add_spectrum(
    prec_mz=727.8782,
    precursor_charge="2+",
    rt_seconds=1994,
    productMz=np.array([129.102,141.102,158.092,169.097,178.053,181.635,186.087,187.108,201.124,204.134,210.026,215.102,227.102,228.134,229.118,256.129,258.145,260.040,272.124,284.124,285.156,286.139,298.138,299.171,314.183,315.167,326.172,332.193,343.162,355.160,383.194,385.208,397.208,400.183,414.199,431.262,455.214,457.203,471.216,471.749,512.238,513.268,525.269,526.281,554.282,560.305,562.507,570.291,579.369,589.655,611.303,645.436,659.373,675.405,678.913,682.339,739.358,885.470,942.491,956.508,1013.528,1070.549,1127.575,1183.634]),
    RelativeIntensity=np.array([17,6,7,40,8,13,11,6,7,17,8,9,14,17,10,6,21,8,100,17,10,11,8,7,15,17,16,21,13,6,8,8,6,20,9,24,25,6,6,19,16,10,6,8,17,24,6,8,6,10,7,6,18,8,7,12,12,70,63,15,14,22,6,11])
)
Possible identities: {"[Carbamidomethyl]-VDINAPEVEVQGK": 0.45, "VD[Carbamidomethyl]INAPEVEVQGK": 0.25}
Neutral mass: 1453.742 Da
Peaks accounted for under the best match: 204.134 is y2; 332.193 is y3; 431.262 is y4; 560.305 is y5; 659.373 is y6; 885.470 is y8; 956.508 is y9; 1070.549 is y10; 1183.634 is y11; 272.124 is b2; 385.208 is b3; 570.291 is b5; 187.108 is y2-NH3; 314.183 is y3-H2O; 315.167 is y3-NH3; 129.102 is a1; 285.156 is int. VQG; 298.138 is int. APE; 299.171 is int. INA; 326.172 is int. PEV; 343.162 is int. DIN; 397.208 is int. APEV; 414.199 is int. DINA; 455.214 is int. PEVE; 554.282 is int. PEVEV; 682.339 is int. PEVEVQ

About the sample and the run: The sample is from Mus musculus. Sample conditions: material: keratinocytes; genotype: Cre-inducible TurboID-MAP3K1 transgenic. Protease used: trypsin. The spectra come from Orbitrap Eclipse, and fragmentation was by HCD.